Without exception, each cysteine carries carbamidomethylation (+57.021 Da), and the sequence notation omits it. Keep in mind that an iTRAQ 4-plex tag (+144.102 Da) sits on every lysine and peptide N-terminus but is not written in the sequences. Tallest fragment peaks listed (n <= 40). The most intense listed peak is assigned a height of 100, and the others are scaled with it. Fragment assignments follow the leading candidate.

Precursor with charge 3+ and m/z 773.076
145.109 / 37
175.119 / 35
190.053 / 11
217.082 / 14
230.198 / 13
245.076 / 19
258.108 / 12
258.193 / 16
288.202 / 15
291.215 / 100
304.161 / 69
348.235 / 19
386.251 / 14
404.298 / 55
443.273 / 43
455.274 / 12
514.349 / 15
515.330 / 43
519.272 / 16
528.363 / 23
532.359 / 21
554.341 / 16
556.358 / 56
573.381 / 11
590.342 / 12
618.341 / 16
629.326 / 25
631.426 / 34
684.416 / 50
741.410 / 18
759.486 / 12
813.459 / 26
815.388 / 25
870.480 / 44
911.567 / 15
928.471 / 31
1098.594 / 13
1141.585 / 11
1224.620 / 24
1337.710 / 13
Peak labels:
ion	m/z
y1 +K	291.215
y2 +I	404.298
y3 +Q	532.359
y4 +V	631.426
y5 +Q	759.486
b1 +L	258.193
b2 +Q	386.251
b3 +G	443.273
b4 +L	556.358
b5 +Q	684.416
b6 +E	813.459
b7 +G	870.480
b9 +LD	1098.594
y3-H2O	514.349
y3-NH3	515.330
a1	230.198
a4	528.363
internal-SE	217.082
internal-ED	245.076
internal-QE	258.108
intact tag	145.109
Possible sequences:
#1 LQGLQEGLDSEDEQVQIK [99%]
Formula: C93[13C]6H165N25[15N]2O36 | Calculated mass: 2316.2053 Da | Intensity explained: 63% | Bonds covered: 13 of 17 | Protein: Maestro heat-like repeat-containing protein family member 2B (Mroh2b, Q7M6Y6) | Organism: Mus musculus

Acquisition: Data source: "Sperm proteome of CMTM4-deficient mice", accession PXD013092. The biological material was derived from Mus musculus. Conditions of this sample: material: sperm; itraq mix: Cmtm4 knockout and wild type. Proteins were cut into peptides with trypsin. The mass spectrometer used for acquisition was Q Exactive.